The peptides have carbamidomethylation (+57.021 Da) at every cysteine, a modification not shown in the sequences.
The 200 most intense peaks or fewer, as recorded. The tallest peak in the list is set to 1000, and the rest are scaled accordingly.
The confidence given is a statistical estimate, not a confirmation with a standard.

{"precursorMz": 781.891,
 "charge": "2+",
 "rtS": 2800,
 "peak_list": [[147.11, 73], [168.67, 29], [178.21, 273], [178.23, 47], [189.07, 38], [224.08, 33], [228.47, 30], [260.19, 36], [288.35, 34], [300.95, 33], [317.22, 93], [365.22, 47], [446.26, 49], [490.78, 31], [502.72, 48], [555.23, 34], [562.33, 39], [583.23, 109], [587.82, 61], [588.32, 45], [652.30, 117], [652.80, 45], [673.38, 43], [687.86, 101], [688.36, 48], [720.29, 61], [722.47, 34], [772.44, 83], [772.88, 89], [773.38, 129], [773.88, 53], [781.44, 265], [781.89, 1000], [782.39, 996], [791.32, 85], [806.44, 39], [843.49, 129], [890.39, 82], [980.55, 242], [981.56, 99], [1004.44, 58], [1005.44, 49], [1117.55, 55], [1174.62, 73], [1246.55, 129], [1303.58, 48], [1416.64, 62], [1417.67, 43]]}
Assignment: GMAEGHHAVNIEGLK (confidence 0.99)
PTMs: none; Formula: C66H107N21O21S; Calculated mass: 1561.7671 Da; Share of listed intensity explained: 80%; Bond coverage: 11 of 14; Source protein: KN motif and ankyrin repeat domain-containing protein 1 (KANK1, Q14678); Precursor neutral mass: 1561.767 Da; Order taken from the database: G1-M2, A3-E4, G5-H6
Fragment ions: {"781.89": "parent++", "782.39": "parent++ M+1", "980.55": "y9", "773.38": "parent-NH3++", "1246.55": "b12", "843.49": "y8", "652.30": "b13++", "583.23": "b6", "687.86": "y13++", "981.56": "y9 M+1", "317.22": "y3", "772.88": "parent-H2O++", "791.32": "b8", "772.44": "y7", "890.39": "b9", "147.11": "y1", "1174.62": "y11", "1416.64": "b14", "587.82": "y11++", "720.29": "b7", "1004.44": "b10", "773.88": "parent-NH3++ M+1", "446.26": "y4", "688.36": "y13++ M+1", "502.72": "b10++", "1303.58": "b13", "588.32": "y11++ M+1", "673.38": "y6", "189.07": "b2", "260.19": "y2", "555.23": "a6", "490.78": "y9++"}

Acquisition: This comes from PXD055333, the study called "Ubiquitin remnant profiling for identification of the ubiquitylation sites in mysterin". The material is from Homo sapiens. Experimental condition: strain: HEK293T; material: cells; genotype: mysterin RZ finger mutant (H4509A) overexpression; extract: K-ε-GG ubiquitin remnant peptide enrichment. Protease for the digest: trypsin. Spectra were recorded on Orbitrap Fusion Lumos using HCD fragmentation.